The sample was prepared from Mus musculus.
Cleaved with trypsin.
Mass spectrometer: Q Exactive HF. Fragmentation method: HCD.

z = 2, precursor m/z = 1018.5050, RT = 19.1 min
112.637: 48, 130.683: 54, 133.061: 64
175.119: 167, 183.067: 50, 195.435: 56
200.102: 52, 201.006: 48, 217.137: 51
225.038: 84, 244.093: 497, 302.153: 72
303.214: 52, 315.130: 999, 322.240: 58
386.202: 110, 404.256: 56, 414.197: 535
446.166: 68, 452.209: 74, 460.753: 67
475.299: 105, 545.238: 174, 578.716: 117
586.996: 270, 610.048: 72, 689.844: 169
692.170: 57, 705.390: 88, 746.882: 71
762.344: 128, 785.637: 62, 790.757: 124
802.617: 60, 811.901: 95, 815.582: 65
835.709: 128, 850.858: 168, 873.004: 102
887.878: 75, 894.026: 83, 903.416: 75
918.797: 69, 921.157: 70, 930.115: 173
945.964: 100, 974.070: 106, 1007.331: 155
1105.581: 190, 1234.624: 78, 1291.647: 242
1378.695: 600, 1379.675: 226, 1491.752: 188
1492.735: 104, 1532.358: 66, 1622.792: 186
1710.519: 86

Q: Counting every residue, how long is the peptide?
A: Residue count: 20.

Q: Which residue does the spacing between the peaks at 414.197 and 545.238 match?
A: The difference is 131.041, which corresponds to methionine (M), residue mass 131.040.

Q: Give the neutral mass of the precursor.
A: Mass (neutral) 2034.995 Da, computed as (m/z − 1.00728) × 2.

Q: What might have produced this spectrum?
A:
- DQAVMISGESGAGKTEATKR (high, 99%)

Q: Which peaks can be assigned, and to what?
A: b3 315.130; y14 1378.695; b4 414.197; b2 244.093; y13 1291.647; y11 1105.581; y15 1491.752; y16 1622.792; b5 545.238; y14 2+ 689.844; y1 175.119; a4 386.202; y4 475.299; y16 2+ 811.901; y6 705.390; y12 1234.624; AVM internal 302.153; y3 404.256; y2 303.214; QA internal 200.102

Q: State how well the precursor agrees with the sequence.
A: Theory gives m/z 1018.5075; the error is then -2.4 ppm.